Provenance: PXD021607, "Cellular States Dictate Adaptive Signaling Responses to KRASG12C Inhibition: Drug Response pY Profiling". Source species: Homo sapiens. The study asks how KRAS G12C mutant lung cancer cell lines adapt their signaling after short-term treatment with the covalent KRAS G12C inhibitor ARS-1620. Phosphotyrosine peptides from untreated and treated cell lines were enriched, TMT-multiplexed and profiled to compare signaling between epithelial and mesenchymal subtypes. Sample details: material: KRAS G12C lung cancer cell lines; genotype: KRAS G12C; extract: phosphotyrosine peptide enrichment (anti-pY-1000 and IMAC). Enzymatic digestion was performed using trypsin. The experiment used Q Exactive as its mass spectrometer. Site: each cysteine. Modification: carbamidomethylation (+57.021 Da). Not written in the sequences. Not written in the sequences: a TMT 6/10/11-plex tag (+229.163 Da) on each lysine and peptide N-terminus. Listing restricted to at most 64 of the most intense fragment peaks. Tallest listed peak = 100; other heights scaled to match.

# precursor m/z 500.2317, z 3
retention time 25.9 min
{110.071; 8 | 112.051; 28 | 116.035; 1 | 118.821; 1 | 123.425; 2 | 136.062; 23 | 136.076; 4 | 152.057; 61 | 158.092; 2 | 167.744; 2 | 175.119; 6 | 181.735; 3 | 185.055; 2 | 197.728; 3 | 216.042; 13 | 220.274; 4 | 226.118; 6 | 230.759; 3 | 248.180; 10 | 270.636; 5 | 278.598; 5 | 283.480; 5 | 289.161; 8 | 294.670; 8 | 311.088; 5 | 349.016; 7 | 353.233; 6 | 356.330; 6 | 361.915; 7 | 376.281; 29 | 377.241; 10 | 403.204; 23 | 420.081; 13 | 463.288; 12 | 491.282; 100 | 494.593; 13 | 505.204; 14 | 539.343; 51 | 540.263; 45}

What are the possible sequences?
{"FNPQY[+79.9663]HNNR": 0.99}

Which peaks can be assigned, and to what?
110.071 (imm. H), 136.076 (imm. Y), 158.092 (y1-NH3), 175.119 (y1), 216.042 (imm. Y(ph)), 226.118 (internal PQ), 270.636 (y4++), 289.161 (y2), 377.241 (b1), 403.204 (y3), 463.288 (a2), 491.282 (b2), 540.263 (y4)